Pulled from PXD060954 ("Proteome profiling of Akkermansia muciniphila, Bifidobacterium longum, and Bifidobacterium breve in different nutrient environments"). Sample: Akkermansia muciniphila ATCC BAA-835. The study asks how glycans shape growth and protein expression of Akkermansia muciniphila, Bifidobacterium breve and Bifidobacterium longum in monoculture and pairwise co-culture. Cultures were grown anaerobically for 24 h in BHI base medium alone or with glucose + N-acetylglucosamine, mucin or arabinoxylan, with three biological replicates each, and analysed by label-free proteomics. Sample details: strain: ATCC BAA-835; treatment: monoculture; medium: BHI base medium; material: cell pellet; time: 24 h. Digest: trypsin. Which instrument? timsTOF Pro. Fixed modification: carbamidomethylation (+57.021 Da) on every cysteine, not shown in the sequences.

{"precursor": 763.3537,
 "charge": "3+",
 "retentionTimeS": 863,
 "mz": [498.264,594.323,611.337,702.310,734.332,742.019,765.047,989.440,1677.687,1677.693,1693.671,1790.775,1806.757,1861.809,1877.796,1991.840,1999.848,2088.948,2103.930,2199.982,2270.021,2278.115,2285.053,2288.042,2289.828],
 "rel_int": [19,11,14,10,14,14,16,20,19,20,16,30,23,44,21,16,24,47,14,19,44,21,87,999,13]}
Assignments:
ion	m/z
y16	1677.693
y17	1790.775
y18	1861.809
y20	2088.948
b5	498.264
y21-NH3	2199.982
b6-NH3	594.323
precursor-CH4SO+++	742.019
precursor	2288.042
Proposed sequence: AQLNAISGTGNVTIQM[+15.9949]TDASNK with a calcium ion in place of two protons (+37.947 Da) (unlocalised), low
Observed mass: 2287.039 Da